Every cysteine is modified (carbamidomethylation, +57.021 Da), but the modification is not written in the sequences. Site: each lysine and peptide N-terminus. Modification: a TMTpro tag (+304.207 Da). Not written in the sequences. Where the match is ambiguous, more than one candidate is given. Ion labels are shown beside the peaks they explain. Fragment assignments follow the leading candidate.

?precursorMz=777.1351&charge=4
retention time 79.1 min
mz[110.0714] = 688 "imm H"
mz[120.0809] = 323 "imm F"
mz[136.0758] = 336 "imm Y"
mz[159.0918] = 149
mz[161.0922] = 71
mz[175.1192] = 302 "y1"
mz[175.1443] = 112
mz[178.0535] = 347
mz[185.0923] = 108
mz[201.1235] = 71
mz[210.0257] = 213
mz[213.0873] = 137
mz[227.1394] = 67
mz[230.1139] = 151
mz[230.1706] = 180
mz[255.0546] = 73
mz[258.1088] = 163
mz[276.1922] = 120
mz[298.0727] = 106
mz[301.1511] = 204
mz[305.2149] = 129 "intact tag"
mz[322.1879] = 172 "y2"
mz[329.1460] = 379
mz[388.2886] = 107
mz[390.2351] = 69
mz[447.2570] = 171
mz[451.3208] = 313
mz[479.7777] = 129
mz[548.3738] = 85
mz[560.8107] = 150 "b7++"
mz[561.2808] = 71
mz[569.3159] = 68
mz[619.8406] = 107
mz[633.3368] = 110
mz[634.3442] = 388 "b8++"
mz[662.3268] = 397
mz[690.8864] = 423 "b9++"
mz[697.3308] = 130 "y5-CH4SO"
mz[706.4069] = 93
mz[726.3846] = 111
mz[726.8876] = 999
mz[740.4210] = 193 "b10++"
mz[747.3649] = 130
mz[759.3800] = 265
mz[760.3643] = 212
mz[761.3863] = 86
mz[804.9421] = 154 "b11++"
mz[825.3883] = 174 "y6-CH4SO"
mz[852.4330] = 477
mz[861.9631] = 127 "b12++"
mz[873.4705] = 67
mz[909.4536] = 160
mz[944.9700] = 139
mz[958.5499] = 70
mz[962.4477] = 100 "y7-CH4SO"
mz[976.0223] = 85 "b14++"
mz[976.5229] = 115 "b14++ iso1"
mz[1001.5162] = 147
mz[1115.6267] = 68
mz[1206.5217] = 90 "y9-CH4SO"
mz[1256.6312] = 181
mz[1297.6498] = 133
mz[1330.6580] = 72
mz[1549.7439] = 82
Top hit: RLCPTTSFLVENLDEHQM[Oxidation]YEFR - 0.90
Modified residues: oxidation on M18; Formula: C130[13C]7H210N34[15N]2O42S2; Mass error: +3.0 ppm; Share of listed intensity explained: 34%; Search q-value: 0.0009; Protein: Titin (Ttn, A2ASS6); Protein's organism: Mus musculus; Stretches of unproven order: R1-S7, L13-D14, E15-E20

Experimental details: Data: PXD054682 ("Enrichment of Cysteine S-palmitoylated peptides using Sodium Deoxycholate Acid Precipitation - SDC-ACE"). The study's record names Acyrthosiphon pisum and Mus musculus. Experimental condition: material: tissue membrane protein fraction (pooled TMT mix of six tissues); tmt channels: kidney, heart, brain, liver, brown adipose tissue, white adipose tissue (2 replicates each), tissue mixture; extract: SDC-ACE enriched de-palmitoylated peptides; method: TMTpro labelling, high pH RP fractionation, Orbitrap Exploris 480, HCD; fraction: high pH fraction 05. enzyme=trypsin. Fragmentation was done with HCD.